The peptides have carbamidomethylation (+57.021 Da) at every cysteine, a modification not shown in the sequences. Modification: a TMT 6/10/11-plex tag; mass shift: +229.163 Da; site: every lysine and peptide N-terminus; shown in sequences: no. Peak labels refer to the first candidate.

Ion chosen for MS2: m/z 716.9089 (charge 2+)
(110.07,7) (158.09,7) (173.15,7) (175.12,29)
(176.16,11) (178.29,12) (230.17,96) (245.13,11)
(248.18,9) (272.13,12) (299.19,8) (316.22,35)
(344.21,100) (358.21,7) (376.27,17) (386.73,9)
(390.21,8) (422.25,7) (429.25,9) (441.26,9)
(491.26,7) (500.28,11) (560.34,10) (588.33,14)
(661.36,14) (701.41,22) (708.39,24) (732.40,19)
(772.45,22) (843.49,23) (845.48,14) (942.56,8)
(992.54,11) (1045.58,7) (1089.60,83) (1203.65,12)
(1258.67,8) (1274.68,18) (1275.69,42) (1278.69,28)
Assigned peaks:
* 158.09 = y1-NH3
* 175.12 = y1
* 230.17 = intact tag
* 245.13 = int(PF)
* 272.13 = y2-NH3
* 316.22 = a1
* 344.21 = b1
* 358.21 = int(PFL)
* 390.21 = y3
* 429.25 = int(PFLA)
* 441.26 = b2
* 491.26 = y4
* 500.28 = int(PFLAA)
* 560.34 = a3
* 588.33 = b3
* 661.36 = y6
* 701.41 = b4
* 708.39 = precursor-NH3++
* 732.40 = y7
* 772.45 = b5
* 843.49 = b6
* 845.48 = y8
* 942.56 = b7
* 992.54 = y9
* 1089.60 = y10
First choice: NPFLAAVTTNR
How sure: 0.99
Mods: only the fixed ones
Molecular formula: C61[13C]4H106N17[15N]O18
Mass error: -0.3 ppm
Explained intensity: 75%
Bonds covered: 9 of 10
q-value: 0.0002
Measured neutral mass: 1431.803 Da
Order not fixed by the main ion series: T9-N10

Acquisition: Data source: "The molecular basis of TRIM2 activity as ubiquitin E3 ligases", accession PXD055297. Species listed for the study: Homo sapiens and Mus musculus. Sample details: method: TMT isobaric labelling, high pH reversed-phase fractionation, nanoLC-MS/MS DDA; fraction: fraction 7. The proteins had been digested by trypsin. The spectra were recorded with HCD fragmentation.